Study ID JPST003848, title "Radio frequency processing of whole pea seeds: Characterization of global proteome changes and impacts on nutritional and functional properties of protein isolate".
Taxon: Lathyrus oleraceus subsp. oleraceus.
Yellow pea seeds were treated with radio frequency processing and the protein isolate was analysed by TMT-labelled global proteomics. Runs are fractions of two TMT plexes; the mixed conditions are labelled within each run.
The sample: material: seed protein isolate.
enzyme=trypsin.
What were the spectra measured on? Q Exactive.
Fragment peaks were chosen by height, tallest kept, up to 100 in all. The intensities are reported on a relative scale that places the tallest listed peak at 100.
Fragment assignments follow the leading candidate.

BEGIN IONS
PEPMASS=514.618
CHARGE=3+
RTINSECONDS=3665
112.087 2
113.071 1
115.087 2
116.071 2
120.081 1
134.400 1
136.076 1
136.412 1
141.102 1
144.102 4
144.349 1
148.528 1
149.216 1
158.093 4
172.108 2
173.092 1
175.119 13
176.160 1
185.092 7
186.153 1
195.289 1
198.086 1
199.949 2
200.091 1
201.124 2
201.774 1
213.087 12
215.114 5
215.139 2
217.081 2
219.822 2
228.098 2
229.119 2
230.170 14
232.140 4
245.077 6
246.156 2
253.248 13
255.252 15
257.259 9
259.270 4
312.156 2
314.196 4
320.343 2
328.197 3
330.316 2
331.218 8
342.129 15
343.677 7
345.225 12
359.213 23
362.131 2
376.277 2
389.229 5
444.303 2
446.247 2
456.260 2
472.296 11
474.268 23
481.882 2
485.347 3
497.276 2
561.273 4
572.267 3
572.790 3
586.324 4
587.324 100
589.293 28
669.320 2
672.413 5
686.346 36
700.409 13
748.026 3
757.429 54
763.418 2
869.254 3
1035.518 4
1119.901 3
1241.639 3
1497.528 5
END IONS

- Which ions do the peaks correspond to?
  175.119 -> y(1) +R, 232.140 -> y(2) +G, 345.225 -> y(3) +I, 474.268 -> y(4) +E, 589.293 -> y(5) +D, 686.346 -> y(6) +P, 343.677 -> y(6)^2, 359.213 -> b(1) +[TMT6plex]-E, 472.296 -> b(2) +I, 587.324 -> b(3) +D, 700.409 -> b(4) +I, 757.429 -> b(5) +G, 158.093 -> y(1)-NH3, 215.114 -> y(2)-NH3, 328.197 -> y(3)-NH3, 456.260 -> y(4)-H2O, 572.267 -> y(5)-NH3, 669.320 -> y(6)-NH3, 331.218 -> a(1), 444.303 -> a(2), 672.413 -> a(4), 185.092 -> internal PD-CO, 201.124 -> internal ID-CO, 213.087 -> internal PD, 217.081 -> internal DE-CO, 229.119 -> internal ID, 245.077 -> internal DE, 312.156 -> internal VPD, 342.129 -> internal PDE, 112.087 -> immonium R-NH3, 230.170 -> intact tag

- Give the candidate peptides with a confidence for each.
  - [TMT6plex]-EIDIGVPDEIGR: 0.99

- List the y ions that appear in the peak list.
  y1, y2, y3, y4, y5 and y6.